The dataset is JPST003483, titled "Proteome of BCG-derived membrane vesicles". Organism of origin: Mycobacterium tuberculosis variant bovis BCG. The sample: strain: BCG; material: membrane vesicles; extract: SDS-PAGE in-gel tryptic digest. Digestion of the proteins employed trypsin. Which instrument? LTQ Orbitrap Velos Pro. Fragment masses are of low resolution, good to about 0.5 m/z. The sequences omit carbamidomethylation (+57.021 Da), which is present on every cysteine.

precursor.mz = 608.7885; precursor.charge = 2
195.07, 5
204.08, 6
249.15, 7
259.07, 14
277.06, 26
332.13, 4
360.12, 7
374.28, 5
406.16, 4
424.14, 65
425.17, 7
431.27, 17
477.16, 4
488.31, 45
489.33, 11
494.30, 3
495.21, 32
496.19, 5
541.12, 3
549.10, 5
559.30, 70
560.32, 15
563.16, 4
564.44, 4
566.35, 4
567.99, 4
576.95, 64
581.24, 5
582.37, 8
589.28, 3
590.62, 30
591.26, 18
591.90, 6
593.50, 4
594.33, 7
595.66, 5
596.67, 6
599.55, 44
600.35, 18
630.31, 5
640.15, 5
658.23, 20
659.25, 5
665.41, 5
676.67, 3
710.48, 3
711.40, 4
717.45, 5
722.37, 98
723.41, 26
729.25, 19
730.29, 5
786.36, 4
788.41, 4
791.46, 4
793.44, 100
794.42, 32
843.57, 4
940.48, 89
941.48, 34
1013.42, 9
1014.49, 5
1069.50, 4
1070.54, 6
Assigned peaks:
- 204.08: y2
- 374.28: y4
- 431.27: y5
- 488.31: y6
- 559.30: y7
- 722.37: y8
- 793.44: y9
- 940.48: y10
- 1069.50: y11
- 277.06: b2
- 424.14: b3
- 495.21: b4
- 658.23: b5
- 729.25: b6
- 786.36: b7
- 1013.42: b10
- 1070.54: b11
- 259.07: b2-H2O
- 406.16: b3-H2O
- 477.16: b4-H2O
- 640.15: b5-H2O
- 249.15: a2
- 630.31: a5
- 599.55: precursor-H2O(2+)
- 425.17: b3 13C
- 489.33: y6 13C
- 496.19: b4 13C
- 560.32: y7 13C
- 659.25: b5 13C
- 723.41: y8 13C
- 730.29: b6 13C
- 794.42: y9 13C
- 941.48: y10 13C
- 1014.49: b10 13C
Potential peptides:
* M(+15.99)EFAYAGGGLGK: firm
Error: +2.5 ppm
Share of listed intensity explained: 77%
Backbone bonds with an ion: 10 of 11
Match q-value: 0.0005
Species: Mycobacterium tuberculosis
Order taken from the database: G9-L10